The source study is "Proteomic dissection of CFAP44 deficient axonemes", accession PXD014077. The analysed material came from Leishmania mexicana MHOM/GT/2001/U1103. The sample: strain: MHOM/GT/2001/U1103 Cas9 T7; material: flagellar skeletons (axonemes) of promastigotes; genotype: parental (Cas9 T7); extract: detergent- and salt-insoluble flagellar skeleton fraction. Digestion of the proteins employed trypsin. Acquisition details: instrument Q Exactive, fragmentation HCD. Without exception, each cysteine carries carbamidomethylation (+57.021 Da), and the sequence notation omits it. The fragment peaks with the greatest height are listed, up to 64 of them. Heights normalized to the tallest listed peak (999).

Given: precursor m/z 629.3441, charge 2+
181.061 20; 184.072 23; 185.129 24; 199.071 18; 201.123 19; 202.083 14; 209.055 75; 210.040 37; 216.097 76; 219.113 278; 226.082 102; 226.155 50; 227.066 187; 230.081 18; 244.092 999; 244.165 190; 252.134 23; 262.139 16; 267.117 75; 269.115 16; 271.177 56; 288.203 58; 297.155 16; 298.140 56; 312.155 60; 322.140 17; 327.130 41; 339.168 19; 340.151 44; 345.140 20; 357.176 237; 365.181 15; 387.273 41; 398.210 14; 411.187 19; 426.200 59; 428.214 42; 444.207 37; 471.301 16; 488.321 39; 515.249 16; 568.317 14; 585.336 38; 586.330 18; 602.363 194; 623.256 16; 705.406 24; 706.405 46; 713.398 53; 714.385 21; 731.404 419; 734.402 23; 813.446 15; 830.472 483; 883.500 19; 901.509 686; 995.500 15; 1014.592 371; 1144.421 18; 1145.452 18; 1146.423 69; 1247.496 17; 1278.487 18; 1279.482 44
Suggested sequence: DQLAVENTVLR
Probability correct: 99%
PTMs: none
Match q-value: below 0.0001
Order not fixed by the main ion series: D1-Q2, L10-R11
Assigned peaks:
  288.203 y2 +LR
  387.273 y3 +V
  488.321 y4 +T
  602.363 y5 +N
  731.404 y6 +E
  830.472 y7 +V
  901.509 y8 +A
  1014.592 y9 +L
  244.092 b2 +DQ
  357.176 b3 +L
  428.214 b4 +A
  271.177 y2-NH3
  585.336 y5-NH3
  713.398 y6-H2O
  813.446 y7-NH3
  883.500 y8-H2O
  226.082 b2-H2O
  227.066 b2-NH3
  339.168 b3-H2O
  340.151 b3-NH3
  411.187 b4-NH3
  216.097 a2
  185.129 internal-LA
  201.123 internal-TV
  327.130 internal-ENT-H2O
  345.140 internal-ENT
  444.207 internal-VENT